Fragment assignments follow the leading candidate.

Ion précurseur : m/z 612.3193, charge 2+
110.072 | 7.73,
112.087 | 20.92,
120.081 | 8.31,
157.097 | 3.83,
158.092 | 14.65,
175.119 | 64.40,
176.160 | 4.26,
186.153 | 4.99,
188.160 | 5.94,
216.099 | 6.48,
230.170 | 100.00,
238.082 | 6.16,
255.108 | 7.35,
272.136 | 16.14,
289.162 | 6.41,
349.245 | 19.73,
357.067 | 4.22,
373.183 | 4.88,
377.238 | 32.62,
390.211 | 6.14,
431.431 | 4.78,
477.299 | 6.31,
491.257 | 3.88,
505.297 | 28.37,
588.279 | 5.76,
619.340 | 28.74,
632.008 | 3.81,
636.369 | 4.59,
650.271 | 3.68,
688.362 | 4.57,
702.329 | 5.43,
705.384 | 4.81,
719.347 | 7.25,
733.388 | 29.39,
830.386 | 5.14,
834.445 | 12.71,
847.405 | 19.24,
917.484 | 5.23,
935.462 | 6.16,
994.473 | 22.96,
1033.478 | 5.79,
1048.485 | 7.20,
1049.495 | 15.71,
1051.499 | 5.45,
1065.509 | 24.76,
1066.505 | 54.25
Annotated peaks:
  112.087 Imm-R-NH3
  120.081 Imm-F
  158.092 y1-NH3
  175.119 y1
  216.099 internal NT
  230.170 whole tag
  272.136 y2-NH3
  289.162 y2
  349.245 a1
  373.183 y3-NH3
  377.238 b1
  390.211 y3
  477.299 a2
  491.257 y4
  505.297 b2
  588.279 y5-NH3
  619.340 b3
  705.384 a4
  719.347 y6
  733.388 b4
  830.386 y7-NH3
  847.405 y7
First choice: [TMT6plex]-FQNNTTNR
Confidence: high, 99%
Molecular formula: C48[13C]4H83N16[15N]O17
Backbone bonds with an ion: 7 of 7
From protein: Serine/threonine-protein kinase D2 (PRKD2, Q9BZL6)
Measured neutral mass: 1222.624 Da
Peptide ends: one end was not made by the enzyme
Stretches of unproven order: none

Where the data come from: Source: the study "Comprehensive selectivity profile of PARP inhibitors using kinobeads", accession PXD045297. The sample comes from Homo sapiens. Recorded for this sample: material: lysate mix of HEK293, K-562, HepG2 cells and placenta; method: kinobeads pull-down, TMT labelled. Cleavage enzyme: trypsin.